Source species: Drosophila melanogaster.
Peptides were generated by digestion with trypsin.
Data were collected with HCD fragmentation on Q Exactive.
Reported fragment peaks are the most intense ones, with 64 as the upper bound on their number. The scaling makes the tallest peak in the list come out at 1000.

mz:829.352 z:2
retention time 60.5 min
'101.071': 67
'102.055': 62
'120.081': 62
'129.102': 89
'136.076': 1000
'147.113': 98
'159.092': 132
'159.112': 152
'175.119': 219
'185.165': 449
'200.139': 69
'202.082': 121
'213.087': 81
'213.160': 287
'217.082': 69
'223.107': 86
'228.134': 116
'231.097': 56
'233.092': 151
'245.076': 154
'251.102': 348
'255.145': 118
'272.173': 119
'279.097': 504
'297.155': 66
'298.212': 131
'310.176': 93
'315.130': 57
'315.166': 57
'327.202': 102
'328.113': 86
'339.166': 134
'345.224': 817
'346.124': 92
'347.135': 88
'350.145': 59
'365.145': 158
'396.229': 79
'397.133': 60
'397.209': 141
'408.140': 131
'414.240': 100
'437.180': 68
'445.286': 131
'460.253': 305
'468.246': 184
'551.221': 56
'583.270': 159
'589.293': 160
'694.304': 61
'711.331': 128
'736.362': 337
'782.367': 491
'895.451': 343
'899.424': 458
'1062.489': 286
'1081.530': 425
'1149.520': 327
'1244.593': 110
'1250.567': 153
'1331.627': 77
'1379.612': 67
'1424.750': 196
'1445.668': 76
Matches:
- YDETSYYFEN[+0.9840]GLR	very high, 99%
Modifications: deamidation on N10 | Calculated monoisotopic mass: 1656.6944 Da | Intensity explained: 50%
Annotation: imm. E = 102.055; imm. F = 120.081; imm. Y = 136.076; y1 = 175.119; internal ET-H2O = 213.087; internal DE-CO = 217.082; internal ET = 231.097; internal DE = 245.076; a2 = 251.102; b2 = 279.097; internal DET-H2O = 328.113; y3 = 345.224; internal DET = 346.124; b3 = 408.140; y4 = 460.253; y5 = 589.293; y6 = 736.362; y7 = 899.424; y8 = 1062.489; y9 = 1149.520; y10 = 1250.567; y11 = 1379.612